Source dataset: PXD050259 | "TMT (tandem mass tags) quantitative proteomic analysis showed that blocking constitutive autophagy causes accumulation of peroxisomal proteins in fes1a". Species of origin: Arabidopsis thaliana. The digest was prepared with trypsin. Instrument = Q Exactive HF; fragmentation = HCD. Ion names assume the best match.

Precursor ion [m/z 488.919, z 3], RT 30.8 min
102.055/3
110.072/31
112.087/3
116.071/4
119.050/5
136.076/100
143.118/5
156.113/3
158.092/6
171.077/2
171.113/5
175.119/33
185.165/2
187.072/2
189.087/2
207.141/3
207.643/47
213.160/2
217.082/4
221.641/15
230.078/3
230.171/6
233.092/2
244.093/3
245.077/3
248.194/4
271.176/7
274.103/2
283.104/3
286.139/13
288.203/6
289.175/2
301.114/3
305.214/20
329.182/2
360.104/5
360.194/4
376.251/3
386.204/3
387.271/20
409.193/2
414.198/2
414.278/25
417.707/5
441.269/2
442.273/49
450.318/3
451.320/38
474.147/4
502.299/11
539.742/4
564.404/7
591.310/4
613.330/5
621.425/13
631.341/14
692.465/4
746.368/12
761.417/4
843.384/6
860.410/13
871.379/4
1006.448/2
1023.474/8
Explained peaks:
175.12 → y1
288.20 → y2
387.27 → y3
502.30 → y4
631.34 → y5
746.37 → y6
860.41 → y7
1023.47 → y8
442.27 → b1
221.64 → b1^2
360.19 → b3^2
417.71 → b4^2
539.74 → b6^2
158.09 → y1-17
271.18 → y2-17
613.33 → y5-18
843.38 → y7-17
1006.45 → y8-17
409.19 → b4-17^2
414.28 → a1
185.17 → internal VI-28
213.16 → internal VI
217.08 → internal DE-28
230.08 → internal ND
245.08 → internal DE
360.10 → internal DED
474.15 → internal NDED
102.06 → Imm-E
110.07 → Imm-H
112.09 → Imm-R-17
136.08 → Imm-Y
305.21 → intact tag
Match: (tmtpro)-HYNDEDVIR
Posterior probability: 99%
Other possibilities: none close
PTMs: a TMTpro tag on the N-terminus | Formula: C57[13C]7H98N16[15N]2O21 | Intensity explained: 67% | Backbone bonds with an ion: 8 of 8 | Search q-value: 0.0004 | Order not fixed by the main ion series: none